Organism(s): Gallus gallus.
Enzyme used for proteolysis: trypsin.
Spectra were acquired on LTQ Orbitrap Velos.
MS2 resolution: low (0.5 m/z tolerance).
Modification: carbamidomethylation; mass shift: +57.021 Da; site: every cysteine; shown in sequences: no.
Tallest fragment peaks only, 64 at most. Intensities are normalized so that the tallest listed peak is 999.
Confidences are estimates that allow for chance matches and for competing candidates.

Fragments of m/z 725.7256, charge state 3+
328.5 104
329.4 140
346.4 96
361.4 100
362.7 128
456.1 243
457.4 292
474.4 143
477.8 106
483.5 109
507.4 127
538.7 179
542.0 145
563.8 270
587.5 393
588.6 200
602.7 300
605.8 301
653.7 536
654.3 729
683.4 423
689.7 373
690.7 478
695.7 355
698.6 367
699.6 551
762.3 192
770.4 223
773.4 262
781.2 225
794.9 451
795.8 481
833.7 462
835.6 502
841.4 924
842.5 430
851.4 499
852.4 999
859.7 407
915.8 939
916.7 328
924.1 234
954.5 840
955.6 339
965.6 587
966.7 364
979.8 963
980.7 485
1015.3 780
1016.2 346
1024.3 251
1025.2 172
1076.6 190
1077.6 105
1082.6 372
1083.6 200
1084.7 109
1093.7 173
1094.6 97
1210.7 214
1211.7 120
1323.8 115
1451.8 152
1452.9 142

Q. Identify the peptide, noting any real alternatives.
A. AVQERDAALQQLQHLQQAK [0.99]

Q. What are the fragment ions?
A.
m/z 346.4: y3
m/z 362.7: y6^2+
m/z 474.4: y4
m/z 477.8: b9^2+
m/z 483.5: y8^2+
m/z 542.0: b10^2+
m/z 587.5: y5
m/z 588.6: y5 iso1
m/z 605.8: b11^2+
m/z 653.7: b17^3+ or b12-H2O^2+
m/z 770.4: b7
m/z 794.9: b14^2+
m/z 841.4: b8
m/z 842.5: b8 iso1
m/z 851.4: b15^2+
m/z 852.4: y7
m/z 915.8: b16^2+
m/z 954.5: b9
m/z 955.6: b9 iso1
m/z 965.6: y8
m/z 966.7: y8 iso1
m/z 979.8: b17^2+
m/z 1015.3: b18^2+
m/z 1076.6: y9-NH3
m/z 1077.6: y9-NH3 iso1
m/z 1082.6: b10
m/z 1083.6: b10 iso1
m/z 1093.7: y9
m/z 1094.6: y9 iso1
m/z 1210.7: b11
m/z 1211.7: b11 iso1
m/z 1323.8: b12
m/z 1451.8: b13
m/z 1452.9: b13 iso1

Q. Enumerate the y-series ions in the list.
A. y3, y4, y5, y6, y7, y8 and y9.

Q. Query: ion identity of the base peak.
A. m/z 852.4, ion y7, the last 7 residues (QHLQQAK), charge 1+.

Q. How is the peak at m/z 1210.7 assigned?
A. At m/z 1210.7: b11, corresponding to the first 11 residues (AVQERDAALQQ), charge 1+.